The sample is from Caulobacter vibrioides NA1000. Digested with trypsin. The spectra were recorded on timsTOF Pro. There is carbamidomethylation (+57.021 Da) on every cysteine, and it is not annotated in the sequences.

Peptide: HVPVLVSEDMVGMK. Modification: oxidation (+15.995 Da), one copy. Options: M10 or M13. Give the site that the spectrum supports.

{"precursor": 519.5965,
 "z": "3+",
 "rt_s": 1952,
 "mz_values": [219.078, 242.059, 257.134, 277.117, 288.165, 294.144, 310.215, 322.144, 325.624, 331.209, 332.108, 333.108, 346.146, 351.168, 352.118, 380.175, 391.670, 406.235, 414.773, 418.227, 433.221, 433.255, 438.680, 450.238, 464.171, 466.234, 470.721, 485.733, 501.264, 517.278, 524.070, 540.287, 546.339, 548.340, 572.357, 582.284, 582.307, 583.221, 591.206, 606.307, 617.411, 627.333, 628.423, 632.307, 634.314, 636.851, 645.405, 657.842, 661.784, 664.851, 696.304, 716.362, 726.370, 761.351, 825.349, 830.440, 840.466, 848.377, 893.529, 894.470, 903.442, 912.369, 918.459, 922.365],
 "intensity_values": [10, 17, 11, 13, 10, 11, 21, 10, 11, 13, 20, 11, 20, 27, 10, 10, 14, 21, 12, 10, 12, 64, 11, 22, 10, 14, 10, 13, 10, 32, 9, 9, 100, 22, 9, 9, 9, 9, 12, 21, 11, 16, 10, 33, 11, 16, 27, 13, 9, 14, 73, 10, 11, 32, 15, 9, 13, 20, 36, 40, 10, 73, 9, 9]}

Localized to M13: HVPVLVSEDMVGM[Oxidation]K. Modification at M13 explains y2 at 294.144, y3 at 351.168 and y4 at 450.238; modification at M10 does not.

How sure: confident, 99%
Annotated peaks: 277.117 [y2-NH3], 294.144 [y2], 332.108 [internal SED], 351.168 [y3], 433.255 [b4], 450.238 [y4], 517.278 [y5-CH4SO], 546.339 [b5], 617.411 [a6], 632.307 [y6-CH4SO], 645.405 [b6], 696.304 [y6], 761.351 [y7-CH4SO], 825.349 [y7], 848.377 [y8-CH4SO], 912.369 [y8]